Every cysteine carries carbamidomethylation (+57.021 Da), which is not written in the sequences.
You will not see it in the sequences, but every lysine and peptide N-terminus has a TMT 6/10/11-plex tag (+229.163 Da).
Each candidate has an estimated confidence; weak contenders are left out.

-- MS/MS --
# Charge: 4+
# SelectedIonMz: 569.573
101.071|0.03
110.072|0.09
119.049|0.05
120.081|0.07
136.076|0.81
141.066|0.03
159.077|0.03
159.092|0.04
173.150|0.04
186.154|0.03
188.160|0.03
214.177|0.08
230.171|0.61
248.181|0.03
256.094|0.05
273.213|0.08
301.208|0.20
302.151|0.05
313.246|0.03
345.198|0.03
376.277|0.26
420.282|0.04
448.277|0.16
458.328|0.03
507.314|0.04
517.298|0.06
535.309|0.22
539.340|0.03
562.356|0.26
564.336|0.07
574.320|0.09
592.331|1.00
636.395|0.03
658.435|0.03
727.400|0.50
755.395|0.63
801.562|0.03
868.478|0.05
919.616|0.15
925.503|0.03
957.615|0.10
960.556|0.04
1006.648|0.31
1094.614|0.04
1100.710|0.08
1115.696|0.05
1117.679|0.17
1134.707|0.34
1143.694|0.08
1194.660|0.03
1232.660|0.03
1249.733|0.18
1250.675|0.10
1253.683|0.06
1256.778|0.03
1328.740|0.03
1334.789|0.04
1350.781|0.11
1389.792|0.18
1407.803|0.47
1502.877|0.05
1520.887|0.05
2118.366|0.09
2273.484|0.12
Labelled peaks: 101.071 imm. Q | 120.081 imm. F | 136.076 imm. Y | 141.066 internal-GT-H2O | 159.077 internal-GT | 159.092 imm. W | 230.171 tag ion | 273.213 a1 | 301.208 b1 | 376.277 y1 | 420.282 a2 | 448.277 b2 | 507.314 a3 | 517.298 b3-H2O | 535.309 b3 | 562.356 y2 | 564.336 a4 | 574.320 b4-H2O | 592.331 b4 | 727.400 a5 | 755.395 b5 | 868.478 b6 | 919.616 y3 | 925.503 b7 | 1006.648 y4 | 1117.679 y5-NH3 | 1134.707 y5 | 1249.733 y6 | 1350.781 y7 | 1389.792 y8-H2O | 1407.803 y8 | 1502.877 y9-H2O | 1520.887 y9
Best match: AFSGYLGTDQSKWK
How sure: 0.99
Also possible: nothing close
Mods: only the fixed ones; Calculated mass: 2274.2617 Da; Cleavages seen: 13 of 13; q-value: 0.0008; Protein: S-formylglutathione hydrolase (ESD, P10768); Position in protein: 187-200; Organism: Homo sapiens; Observed mass: 2274.263 Da; Order not fixed by the main ion series: none

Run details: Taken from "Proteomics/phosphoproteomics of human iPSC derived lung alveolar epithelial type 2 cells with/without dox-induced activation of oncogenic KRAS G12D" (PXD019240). The sample was sourced from Homo sapiens. The sample: strain: iPSC line with NKX2-1 GFP and SFTPC tdTomato reporters; material: iPSC-derived alveolar epithelial type 2 cells; genotype: doxycycline-inducible KRAS G12D in AAVS1; extract: whole proteome; tmt mix: doxycycline vs vehicle. Enzymatic digestion was performed using trypsin. The spectra were recorded on Q Exactive HF-X. Fragments with a clear isotope pattern were recalculated as singly charged ions.